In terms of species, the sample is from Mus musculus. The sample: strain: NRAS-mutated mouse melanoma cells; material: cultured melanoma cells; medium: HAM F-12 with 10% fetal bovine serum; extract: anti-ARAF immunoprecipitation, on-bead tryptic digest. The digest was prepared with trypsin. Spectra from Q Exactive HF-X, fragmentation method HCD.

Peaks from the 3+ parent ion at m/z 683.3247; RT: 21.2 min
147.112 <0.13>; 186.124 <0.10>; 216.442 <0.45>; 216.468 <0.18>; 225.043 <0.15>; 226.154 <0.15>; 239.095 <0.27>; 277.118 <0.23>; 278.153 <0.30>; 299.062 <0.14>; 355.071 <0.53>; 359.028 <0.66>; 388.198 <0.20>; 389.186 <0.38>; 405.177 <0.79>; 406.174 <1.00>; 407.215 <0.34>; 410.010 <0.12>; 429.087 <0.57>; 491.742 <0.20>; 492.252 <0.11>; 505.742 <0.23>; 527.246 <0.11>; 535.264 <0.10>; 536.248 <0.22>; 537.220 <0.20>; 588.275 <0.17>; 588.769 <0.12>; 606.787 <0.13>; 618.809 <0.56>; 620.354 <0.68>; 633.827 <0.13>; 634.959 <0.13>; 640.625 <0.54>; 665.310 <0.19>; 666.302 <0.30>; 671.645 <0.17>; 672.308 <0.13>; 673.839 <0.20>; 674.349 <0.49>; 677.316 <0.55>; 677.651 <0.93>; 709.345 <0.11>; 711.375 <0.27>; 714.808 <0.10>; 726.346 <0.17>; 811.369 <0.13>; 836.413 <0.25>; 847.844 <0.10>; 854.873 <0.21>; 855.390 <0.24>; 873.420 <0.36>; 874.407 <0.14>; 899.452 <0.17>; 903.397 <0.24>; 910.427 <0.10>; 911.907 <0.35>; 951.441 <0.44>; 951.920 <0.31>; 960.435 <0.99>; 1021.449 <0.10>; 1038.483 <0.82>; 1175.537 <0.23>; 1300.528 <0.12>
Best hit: KPNSGQNFHSDTDYRGPK
ID confidence: 0.99
Theoretical neutral mass: 2046.9508 Da
Mass error: +0.7 ppm
Share of listed intensity explained: 43%
Bonds covered: 11 of 17
Ion assignments: 147.112 (y1) | 620.354 (y5) | 836.413 (y7) | 951.441 (y8) | 1038.483 (y9) | 1175.537 (y10) | 588.275 (y10++) | 811.369 (y14++) | 854.873 (y15++) | 911.907 (y16++) | 960.435 (y17++) | 640.625 (y17+++) | 226.154 (b2) | 726.346 (b7) | 873.420 (b8) | 505.742 (b9++) | 714.808 (b13++) | 1021.449 (y9-NH3) | 903.397 (y16-NH3++) | 951.920 (y17-NH3++) | 677.316 (p-H2O+++) | 677.651 (p-NH3+++) | 536.248 (internal-TDYR)